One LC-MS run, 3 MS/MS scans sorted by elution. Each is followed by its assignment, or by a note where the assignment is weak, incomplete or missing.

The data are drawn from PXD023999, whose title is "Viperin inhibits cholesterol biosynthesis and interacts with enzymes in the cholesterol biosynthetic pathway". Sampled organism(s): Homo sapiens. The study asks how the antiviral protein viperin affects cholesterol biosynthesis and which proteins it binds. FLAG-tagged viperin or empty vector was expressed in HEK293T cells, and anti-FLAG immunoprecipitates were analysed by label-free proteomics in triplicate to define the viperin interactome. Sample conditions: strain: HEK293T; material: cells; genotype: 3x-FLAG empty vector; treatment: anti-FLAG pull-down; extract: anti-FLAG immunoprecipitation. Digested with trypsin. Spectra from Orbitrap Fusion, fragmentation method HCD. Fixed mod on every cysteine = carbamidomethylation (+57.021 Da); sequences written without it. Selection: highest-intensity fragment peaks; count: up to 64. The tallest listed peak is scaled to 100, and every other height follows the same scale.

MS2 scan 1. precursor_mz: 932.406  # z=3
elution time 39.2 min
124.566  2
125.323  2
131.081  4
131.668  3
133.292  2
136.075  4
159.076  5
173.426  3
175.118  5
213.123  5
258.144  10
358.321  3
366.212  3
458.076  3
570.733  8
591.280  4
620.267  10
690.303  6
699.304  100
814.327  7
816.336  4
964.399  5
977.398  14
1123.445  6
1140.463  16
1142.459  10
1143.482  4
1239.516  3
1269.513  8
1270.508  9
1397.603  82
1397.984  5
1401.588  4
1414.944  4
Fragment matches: nothing assigned
Peptide call: no reliable match

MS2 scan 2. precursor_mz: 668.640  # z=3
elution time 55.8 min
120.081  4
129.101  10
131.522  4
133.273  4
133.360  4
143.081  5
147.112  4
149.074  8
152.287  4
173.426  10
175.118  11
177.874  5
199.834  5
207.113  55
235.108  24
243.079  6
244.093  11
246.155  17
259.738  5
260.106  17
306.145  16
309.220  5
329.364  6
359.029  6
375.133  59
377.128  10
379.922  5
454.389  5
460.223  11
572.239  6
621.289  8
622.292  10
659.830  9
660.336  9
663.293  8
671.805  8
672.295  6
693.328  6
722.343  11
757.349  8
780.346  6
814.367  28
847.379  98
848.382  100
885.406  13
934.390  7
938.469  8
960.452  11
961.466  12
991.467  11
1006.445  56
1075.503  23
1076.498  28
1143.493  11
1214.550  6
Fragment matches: {"y1": 175.118, "y2": 246.155, "y8": 780.346, "y10": 1006.445, "y11": 1143.493, "y12": 1214.550, "y13²⁺": 671.805, "y16²⁺": 814.367, "y18²⁺": 885.406, "b2": 235.108, "b3": 306.145, "y13-NH3²⁺": 663.293, "a2": 207.113, "internal AN[Deamidated]G": 244.093, "imm. F": 120.081}
Peptide call: SFAAN[Deamidated]GIQAHPESSTGSDAR, probability 0.70 or SFAANGIQ[Deamidated]AHPESSTGSDAR, probability 0.25
Same sequence; the site is what is uncertain.

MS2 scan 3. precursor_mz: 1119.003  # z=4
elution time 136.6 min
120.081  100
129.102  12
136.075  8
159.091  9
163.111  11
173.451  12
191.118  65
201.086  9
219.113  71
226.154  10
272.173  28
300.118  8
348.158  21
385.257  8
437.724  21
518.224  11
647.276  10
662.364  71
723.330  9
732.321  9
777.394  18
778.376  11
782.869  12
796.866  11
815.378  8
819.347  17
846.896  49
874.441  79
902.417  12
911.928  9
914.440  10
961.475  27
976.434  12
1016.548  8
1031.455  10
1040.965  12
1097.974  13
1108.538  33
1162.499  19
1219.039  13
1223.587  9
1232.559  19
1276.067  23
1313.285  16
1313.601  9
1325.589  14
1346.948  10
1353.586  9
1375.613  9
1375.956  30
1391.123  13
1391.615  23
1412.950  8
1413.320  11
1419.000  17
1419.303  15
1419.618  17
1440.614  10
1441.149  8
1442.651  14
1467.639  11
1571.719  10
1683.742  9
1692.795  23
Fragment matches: {"y2": 272.173, "y3": 385.257, "y6": 662.364, "y7": 777.394, "y8": 874.441, "y8²⁺": 437.724, "y9": 961.475, "y10": 1108.538, "y11": 1223.587, "y13": 1467.639, "y15": 1692.795, "y15²⁺": 846.896, "y19²⁺": 1097.974, "y19³⁺": 732.321, "y20²⁺": 1162.499, "y21²⁺": 1219.039, "y24²⁺": 1391.615, "y25²⁺": 1441.149, "y27²⁺": 1571.719, "y29²⁺": 1683.742, "y32³⁺": 1232.559, "y35³⁺": 1346.948, "y36³⁺": 1375.956, "y38³⁺": 1442.651, "b2": 219.113, "b3": 348.158, "b7": 778.376, "b13²⁺": 723.330, "b14²⁺": 796.866, "b16²⁺": 911.928, "b24²⁺": 1391.123, "y16-H2O²⁺": 902.417, "y18-H2O²⁺": 1031.455, "b5-H2O": 518.224, "b6-H2O": 647.276, "b9-H2O": 976.434, "b12-H2O": 1313.601, "a2": 191.118, "internal AE": 201.086, "internal PK": 226.154, "internal SPD": 300.118, "imm. F": 120.081, "imm. Y": 136.075}
Peptide call: FAESTEISELSHNFVMVN[Deamidated]LEDEEEPKDEDFSPDGGYIPR, probability 0.40 or FAESTEISELSHNFVMVNLEDEEEPKDEDFSPDGGYIPR picked at isotope +1, probability 0.25
Deamidation and a 13C precursor both add about 1 Da.